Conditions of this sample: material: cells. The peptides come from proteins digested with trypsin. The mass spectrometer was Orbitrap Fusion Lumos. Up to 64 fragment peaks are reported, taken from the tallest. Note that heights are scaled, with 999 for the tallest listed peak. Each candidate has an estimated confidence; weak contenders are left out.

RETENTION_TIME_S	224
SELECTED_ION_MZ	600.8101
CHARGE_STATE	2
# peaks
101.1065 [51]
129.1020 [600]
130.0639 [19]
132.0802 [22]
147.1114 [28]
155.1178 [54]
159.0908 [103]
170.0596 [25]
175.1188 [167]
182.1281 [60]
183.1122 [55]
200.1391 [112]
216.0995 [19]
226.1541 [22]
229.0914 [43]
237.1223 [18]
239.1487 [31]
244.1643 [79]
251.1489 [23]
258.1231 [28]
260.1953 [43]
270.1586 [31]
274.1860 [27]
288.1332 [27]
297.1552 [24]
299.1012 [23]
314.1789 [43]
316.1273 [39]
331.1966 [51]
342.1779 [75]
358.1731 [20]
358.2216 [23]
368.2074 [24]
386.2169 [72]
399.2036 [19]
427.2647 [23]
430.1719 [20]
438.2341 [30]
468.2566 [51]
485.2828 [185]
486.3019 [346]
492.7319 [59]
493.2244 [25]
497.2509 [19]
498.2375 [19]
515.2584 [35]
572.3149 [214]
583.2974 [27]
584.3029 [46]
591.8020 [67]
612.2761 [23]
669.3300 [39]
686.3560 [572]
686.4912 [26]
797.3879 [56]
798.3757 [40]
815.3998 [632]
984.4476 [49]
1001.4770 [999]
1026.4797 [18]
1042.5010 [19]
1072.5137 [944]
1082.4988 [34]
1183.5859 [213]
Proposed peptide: KAWENSPNVR, 99%
PTMs: none
Formula: C52H81N17O16
Precursor error: +0.8 ppm
Share of listed intensity explained: 69%
Backbone bonds with an ion: 8 of 9
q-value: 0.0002
Residues the ladder does not order: P7-N8
Annotated peaks: a1+ 101.1065, imm W 159.0908, y1+ 175.1188, b2-H2O+ 182.1281, b2-NH3+ 183.1122, b2+ 200.1391, internal-AW 258.1231, y2+ 274.1860, internal-WE-CO 288.1332, internal-WE 316.1273, a3+ 358.2216, b3-H2O+ 368.2074, b3+ 386.2169, internal-WEN 430.1719, y4-NH3+ 468.2566, y4+ 485.2828, y8-NH3++ 492.7319, b4-H2O+ 497.2509, b4-NH3+ 498.2375, b4+ 515.2584, y5+ 572.3149, precursor-H2O++ 591.8020, b5-NH3+ 612.2761, y6-NH3+ 669.3300, y6+ 686.3560, y7-H2O+ 797.3879, y7-NH3+ 798.3757, y7+ 815.3998, y8-NH3+ 984.4476, y8+ 1001.4770, y9+ 1072.5137